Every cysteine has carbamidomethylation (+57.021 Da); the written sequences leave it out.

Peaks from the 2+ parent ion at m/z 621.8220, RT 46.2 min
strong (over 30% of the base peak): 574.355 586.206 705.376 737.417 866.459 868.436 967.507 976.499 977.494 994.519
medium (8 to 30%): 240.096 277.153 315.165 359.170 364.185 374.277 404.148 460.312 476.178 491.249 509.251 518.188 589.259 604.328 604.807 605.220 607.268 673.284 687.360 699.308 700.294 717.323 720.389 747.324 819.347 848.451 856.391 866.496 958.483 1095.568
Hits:
#1 FTQEYNSLLK 0.99
Mods: none | Theoretical neutral mass: 1241.6292 Da | Precursor mass error: +0.2 ppm | Explained intensity: 52% | Bonds covered: 6 of 9 | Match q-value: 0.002 | Observed mass: 1241.629 Da | Order not shown by the fragments: S7-K10
Peak labels:
mz,ion
315.165,internal NSL
359.170,b3-H2O
460.312,y4
574.355,y5
720.389,y6-NH3
737.417,y6
848.451,y7-H2O
866.459,y7
976.499,y8-H2O
977.494,y8-NH3
994.519,y8
1095.568,y9
Another precursor seems to contribute: LYVYTLSEQK (2+), giving b2 277.153, y4 491.249, y5 604.328, y6 705.376, y7 868.436, y8 967.507

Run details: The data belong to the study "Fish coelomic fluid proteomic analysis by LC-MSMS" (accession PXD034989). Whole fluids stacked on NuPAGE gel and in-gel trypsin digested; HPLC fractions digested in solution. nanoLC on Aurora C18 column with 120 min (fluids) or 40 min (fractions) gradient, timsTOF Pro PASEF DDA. Digestion: trypsin. Note that the instrument was timsTOF Pro.